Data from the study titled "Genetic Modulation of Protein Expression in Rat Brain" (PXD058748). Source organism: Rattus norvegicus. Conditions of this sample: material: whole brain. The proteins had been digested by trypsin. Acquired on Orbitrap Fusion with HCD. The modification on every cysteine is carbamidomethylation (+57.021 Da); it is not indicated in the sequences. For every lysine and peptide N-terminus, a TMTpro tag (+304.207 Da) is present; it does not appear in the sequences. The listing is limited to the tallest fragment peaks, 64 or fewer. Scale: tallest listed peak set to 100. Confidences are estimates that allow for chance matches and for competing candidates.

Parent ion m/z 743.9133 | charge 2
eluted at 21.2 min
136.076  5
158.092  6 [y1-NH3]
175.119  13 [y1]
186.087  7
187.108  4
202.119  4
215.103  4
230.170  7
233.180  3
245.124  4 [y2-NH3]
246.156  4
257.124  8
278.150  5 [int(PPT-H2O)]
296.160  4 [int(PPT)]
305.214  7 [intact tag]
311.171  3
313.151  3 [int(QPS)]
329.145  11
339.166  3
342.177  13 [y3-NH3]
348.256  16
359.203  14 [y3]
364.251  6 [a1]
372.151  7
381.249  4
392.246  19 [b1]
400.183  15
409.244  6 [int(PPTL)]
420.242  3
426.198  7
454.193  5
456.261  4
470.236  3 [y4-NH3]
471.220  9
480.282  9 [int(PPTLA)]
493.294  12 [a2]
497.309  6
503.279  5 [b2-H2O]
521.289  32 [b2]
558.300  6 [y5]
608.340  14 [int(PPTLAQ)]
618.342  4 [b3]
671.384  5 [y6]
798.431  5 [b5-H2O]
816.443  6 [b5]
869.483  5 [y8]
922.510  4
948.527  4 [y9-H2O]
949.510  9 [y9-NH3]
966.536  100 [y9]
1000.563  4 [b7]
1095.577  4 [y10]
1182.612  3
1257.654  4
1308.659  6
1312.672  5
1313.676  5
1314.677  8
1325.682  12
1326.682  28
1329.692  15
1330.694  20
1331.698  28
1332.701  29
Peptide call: SEPPTLAQPSR (99%)
Matched intensity: 52%
Bond coverage: 8 of 10
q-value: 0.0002
Protein match: STE20-like serine/threonine-protein kinase (Slk, O08815)
Taxon: Rattus norvegicus
Precursor neutral mass: 1485.812 Da
Order taken from the database: P4-T5, P9-S10